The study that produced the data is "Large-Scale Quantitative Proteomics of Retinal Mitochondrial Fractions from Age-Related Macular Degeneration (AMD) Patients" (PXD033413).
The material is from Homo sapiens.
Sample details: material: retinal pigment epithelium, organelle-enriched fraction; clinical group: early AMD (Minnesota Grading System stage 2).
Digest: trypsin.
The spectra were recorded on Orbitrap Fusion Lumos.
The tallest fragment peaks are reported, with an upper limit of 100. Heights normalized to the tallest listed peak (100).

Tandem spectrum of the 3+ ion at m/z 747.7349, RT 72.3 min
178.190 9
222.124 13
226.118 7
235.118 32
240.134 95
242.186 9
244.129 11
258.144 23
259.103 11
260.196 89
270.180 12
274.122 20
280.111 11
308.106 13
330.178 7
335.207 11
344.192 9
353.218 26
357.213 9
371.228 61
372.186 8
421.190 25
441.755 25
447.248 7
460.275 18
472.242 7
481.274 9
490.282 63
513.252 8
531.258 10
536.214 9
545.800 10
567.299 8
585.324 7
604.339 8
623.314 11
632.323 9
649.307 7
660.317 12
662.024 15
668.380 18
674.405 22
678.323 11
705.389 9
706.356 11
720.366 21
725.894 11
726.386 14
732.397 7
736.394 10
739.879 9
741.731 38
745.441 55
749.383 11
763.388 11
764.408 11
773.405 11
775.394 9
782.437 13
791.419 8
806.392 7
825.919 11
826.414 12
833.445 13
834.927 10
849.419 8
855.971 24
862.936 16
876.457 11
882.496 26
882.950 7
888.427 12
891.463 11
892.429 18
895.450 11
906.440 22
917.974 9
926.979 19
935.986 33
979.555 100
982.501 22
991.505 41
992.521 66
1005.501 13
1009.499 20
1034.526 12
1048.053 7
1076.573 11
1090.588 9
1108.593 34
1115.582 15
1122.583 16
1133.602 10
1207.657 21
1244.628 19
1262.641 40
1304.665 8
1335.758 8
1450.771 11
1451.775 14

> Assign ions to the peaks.
m/z 260.196: y2
m/z 460.275: y4
m/z 674.405: y6
m/z 745.441: y7
m/z 882.496: y8
m/z 441.755: y8^2+
m/z 979.555: y9
m/z 490.282: y9^2+
m/z 1108.593: y10
m/z 1207.657: y11
m/z 604.339: y11^2+
m/z 1335.758: y12
m/z 668.380: y12^2+
m/z 1450.771: y13
m/z 725.894: y13^2+
m/z 782.437: y14^2+
m/z 855.971: y15^2+
m/z 935.986: y16^2+
m/z 992.521: y17^2+
m/z 662.024: y17^3+
m/z 258.144: b2
m/z 371.228: b3
m/z 531.258: b4
m/z 678.323: b5
m/z 791.419: b6
m/z 906.440: b7
m/z 1034.526: b8
m/z 1133.602: b9
m/z 567.299: b9^2+
m/z 1262.641: b10
m/z 834.927: b14^2+
m/z 891.463: b15^2+
m/z 926.979: b16^2+
m/z 991.505: b17^2+
m/z 1048.053: b18^2+
m/z 242.186: y2-H2O
m/z 481.274: y9-H2O^2+
m/z 1090.588: y10-H2O
m/z 545.800: y10-H2O^2+
m/z 240.134: b2-H2O
m/z 353.218: b3-H2O
m/z 513.252: b4-H2O
m/z 660.317: b5-H2O
m/z 773.405: b6-H2O
m/z 888.427: b7-H2O
m/z 1115.582: b9-H2O
m/z 1244.628: b10-H2O
m/z 623.314: b10-NH3^2+
m/z 739.879: b12-H2O^2+
m/z 775.394: b13-H2O^2+
m/z 825.919: b14-H2O^2+
m/z 826.414: b14-NH3^2+
m/z 882.950: b15-NH3^2+
m/z 917.974: b16-H2O^2+
m/z 982.501: b17-H2O^2+
m/z 741.731: precursor-H2O^3+
m/z 235.118: internal PH
m/z 244.129: internal DK
m/z 274.122: internal LC[Carbamidomethyl]
m/z 280.111: internal C[Carbamidomethyl]F-CO
m/z 308.106: internal C[Carbamidomethyl]F
m/z 357.213: internal LDK
m/z 421.190: internal LC[Carbamidomethyl]F
m/z 536.214: internal C[Carbamidomethyl]FLD
m/z 1451.775: y13 iso1

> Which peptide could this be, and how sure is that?
EKLC[Carbamidomethyl]FLDKVEPHATIAEIK
Estimated confidence: very high, 99%
Probably co-isolated: SGNIINMSSVASSVK, 2+, precursor 747.38. Ions: b3 259.103, b4 372.186, y8 764.408, y9 895.450, y10 1009.499, y11 1122.583